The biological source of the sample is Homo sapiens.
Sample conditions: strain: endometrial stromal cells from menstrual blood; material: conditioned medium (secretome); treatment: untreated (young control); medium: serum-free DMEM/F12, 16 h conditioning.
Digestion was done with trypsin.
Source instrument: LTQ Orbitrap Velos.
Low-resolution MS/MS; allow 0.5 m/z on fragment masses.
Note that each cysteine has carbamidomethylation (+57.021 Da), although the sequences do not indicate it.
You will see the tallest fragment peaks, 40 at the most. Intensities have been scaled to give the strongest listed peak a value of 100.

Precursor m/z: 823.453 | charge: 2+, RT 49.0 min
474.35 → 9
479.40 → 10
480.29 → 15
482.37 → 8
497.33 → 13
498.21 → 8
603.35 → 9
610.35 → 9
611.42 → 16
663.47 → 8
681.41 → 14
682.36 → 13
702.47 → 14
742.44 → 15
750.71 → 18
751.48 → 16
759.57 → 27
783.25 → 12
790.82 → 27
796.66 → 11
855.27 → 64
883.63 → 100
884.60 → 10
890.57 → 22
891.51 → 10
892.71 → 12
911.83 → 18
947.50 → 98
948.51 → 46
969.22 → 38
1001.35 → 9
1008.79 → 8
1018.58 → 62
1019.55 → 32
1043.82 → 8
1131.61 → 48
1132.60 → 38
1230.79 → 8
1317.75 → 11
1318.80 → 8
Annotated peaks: 474.35 [y_4] | 497.33 [b_5-H2O] | 603.35 [y_5] | 610.35 [b_6-H2O] | 611.42 [b_6-NH3] | 681.41 [b_7-H2O] | 702.47 [y_6] | 759.57 [y_15++] | 890.57 [y_8] | 891.51 [y_8 iso1] | 947.50 [y_9] | 948.51 [y_9 iso1] | 1018.58 [y_10] | 1019.55 [y_10 iso1] | 1043.82 [b_11] | 1131.61 [y_11] | 1132.60 [y_11 iso1] | 1230.79 [y_12] | 1317.75 [y_13] | 1318.80 [y_13 iso1]
Proposed peptide: QSISVLAGSTVEDVLK
Confidence in the match: 0.99
Elemental formula: C71H124N18O26
Theoretical neutral mass: 1644.8934 Da
Explained intensity: 54%
Cleavages seen: 10 of 15
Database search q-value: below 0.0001
From protein: Transcobalamin-2 (TCN2, P20062)
Protein positions: 345-360
Species: Homo sapiens
Neutral mass: 1644.891 Da